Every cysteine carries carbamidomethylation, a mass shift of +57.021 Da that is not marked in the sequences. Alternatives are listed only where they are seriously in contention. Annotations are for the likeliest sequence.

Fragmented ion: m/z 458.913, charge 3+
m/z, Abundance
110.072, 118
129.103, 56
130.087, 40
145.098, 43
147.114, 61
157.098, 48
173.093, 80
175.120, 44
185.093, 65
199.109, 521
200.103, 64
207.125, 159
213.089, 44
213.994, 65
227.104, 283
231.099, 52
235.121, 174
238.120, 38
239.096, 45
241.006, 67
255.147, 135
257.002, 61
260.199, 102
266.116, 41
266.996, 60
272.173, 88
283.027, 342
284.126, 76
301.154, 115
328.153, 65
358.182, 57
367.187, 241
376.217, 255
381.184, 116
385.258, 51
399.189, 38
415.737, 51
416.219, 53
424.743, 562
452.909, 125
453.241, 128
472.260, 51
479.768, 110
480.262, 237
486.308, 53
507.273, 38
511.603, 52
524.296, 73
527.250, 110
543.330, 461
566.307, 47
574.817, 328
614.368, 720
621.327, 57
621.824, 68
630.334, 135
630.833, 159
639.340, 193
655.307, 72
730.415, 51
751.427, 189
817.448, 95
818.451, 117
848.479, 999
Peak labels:
* 175.120 = y1 +R
* 272.173 = y2 +P
* 385.258 = y3 +L
* 486.308 = y4 +T
* 543.330 = y5 +G
* 614.368 = y6 +A
* 751.427 = y7 +H
* 376.217 = y7 2+
* 848.479 = y8 +P
* 424.743 = y8 2+
* 524.296 = y10 2+ +AQ
* 574.817 = y11 2+ +T
* 639.340 = y12 2+ +E
* 227.104 = b2 +PE
* 328.153 = b3 +T
* 399.189 = b4 +A
* 527.250 = b5 +Q
* 381.184 = b7 2+ +PH
* 255.147 = y2-NH3
* 415.737 = y8-H2O 2+
* 479.768 = y9-H2O 2+
* 480.262 = y9-NH3 2+
* 566.307 = y11-NH3 2+
* 630.334 = y12-H2O 2+
* 199.109 = a2
* 452.909 = p-H2O 3+
* 453.241 = p-NH3 3+
* 145.098 = int. TA-CO
* 173.093 = int. TA
* 200.103 = int. AQ
* 207.125 = int. PH-CO
* 213.089 = int. ET-H2O
* 231.099 = int. ET
* 235.121 = int. PH
* 301.154 = int. TAQ
* 110.072 = imm. H
* 630.833 = y12-H2O 2+ M+1
Candidate peptides:
1. PETAQPHAGTLPR: 99%
Modified residues: none
Intensity explained: 77%
Neutral mass: 1373.717 Da
Order not fixed by the main ion series: none

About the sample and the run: Sampled organism(s): Homo sapiens. How were the ions fragmented? By HCD.